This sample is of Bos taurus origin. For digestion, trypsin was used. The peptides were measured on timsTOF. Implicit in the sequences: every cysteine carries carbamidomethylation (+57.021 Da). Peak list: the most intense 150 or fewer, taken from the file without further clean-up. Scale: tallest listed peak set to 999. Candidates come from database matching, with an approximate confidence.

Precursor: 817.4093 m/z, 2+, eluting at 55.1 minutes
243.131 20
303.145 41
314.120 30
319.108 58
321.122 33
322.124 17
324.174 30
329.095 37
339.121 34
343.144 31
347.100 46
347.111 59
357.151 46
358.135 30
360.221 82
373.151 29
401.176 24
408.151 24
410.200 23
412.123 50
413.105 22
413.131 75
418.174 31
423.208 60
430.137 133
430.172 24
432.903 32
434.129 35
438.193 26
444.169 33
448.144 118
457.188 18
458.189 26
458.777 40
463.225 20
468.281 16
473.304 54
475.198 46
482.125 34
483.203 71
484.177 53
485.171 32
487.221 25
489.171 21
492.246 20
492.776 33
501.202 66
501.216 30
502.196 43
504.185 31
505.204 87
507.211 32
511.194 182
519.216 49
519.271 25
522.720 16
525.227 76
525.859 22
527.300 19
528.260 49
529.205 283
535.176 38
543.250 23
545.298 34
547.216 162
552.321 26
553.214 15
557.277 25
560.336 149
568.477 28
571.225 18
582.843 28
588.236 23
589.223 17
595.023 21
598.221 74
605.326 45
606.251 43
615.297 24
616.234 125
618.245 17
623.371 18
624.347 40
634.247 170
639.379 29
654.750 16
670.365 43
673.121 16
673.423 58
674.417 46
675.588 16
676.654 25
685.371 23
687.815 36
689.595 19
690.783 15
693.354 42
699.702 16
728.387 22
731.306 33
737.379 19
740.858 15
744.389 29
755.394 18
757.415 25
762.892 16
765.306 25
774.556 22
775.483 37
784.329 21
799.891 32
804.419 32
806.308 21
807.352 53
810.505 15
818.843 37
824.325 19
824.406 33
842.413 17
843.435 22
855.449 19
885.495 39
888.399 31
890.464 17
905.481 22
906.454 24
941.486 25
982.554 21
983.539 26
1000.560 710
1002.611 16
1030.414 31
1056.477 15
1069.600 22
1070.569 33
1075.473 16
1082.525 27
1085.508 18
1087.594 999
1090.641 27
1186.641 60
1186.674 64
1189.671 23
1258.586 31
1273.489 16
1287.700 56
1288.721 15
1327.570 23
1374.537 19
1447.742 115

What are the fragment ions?
360.221 = y3 +NVK, 473.304 = y4 +L, 560.336 = y5 +S, 673.423 = y6 +I, 1000.560 = y9 +PET, 1087.594 = y10 +S, 1186.674 = y11 +V, 1287.700 = y12 +T, 1447.742 = y13 +C, 347.100 = b3 +EGC, 448.144 = b4 +T, 547.216 = b5 +V, 634.247 = b6 +S, 731.306 = b7 +P, 885.495 = y8-H2O, 982.554 = y9-H2O, 983.539 = y9-NH3, 1069.600 = y10-H2O, 1070.569 = y10-NH3, 329.095 = b3-H2O, 430.137 = b4-H2O, 529.205 = b5-H2O, 616.234 = b6-H2O, 1056.477 = b10-H2O, 319.108 = a3, 606.251 = a6, 418.174 = internal-GCTV, 528.260 = internal-PETIS

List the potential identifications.
EGCTVSPETISLNVK [confident, 99%]

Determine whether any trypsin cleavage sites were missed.
Count: 0.